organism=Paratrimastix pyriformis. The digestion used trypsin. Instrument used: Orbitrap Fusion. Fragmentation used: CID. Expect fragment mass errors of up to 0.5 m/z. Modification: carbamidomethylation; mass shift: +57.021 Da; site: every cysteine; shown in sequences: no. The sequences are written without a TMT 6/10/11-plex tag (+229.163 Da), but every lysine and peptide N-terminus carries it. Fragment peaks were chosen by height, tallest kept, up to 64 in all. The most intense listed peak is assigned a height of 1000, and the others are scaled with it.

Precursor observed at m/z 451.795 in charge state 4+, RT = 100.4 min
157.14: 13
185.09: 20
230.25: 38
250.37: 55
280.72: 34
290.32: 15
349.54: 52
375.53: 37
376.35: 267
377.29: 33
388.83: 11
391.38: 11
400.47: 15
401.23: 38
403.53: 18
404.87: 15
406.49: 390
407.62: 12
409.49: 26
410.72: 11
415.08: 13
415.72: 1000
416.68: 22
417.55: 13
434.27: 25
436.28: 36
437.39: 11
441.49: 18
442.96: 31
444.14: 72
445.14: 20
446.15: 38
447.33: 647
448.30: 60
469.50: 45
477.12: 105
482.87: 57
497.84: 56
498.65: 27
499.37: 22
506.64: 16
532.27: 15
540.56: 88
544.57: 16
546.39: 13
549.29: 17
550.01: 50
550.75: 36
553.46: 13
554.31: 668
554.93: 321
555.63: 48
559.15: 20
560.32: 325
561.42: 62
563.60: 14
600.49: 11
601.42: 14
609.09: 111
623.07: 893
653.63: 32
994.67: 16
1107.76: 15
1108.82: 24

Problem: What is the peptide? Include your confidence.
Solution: LRPVLEGLHLAK - 99%

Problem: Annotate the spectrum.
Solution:
b2²⁺	250.37
y3²⁺	280.72
y1	376.35
y1+i	377.29
b9³⁺	415.72
y6²⁺	434.27
y2	447.33
y2+i	448.30
b6²⁺	469.50
b11³⁺	477.12
b7²⁺	497.84
b2	499.37
b8²⁺	554.31
y8²⁺	555.63
y3	560.32
y3+i	561.42
b9²⁺	623.07
y10²⁺	653.63
b7	994.67
b8	1107.76

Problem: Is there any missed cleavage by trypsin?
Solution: There are none.

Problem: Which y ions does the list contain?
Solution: y1, y2, y3, y6, y8 and y10.

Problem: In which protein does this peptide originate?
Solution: NAD-dependent protein deacetylase Sirt2 (PAPYR_1070, A0ABQ8UTH4), residues 89 to 100.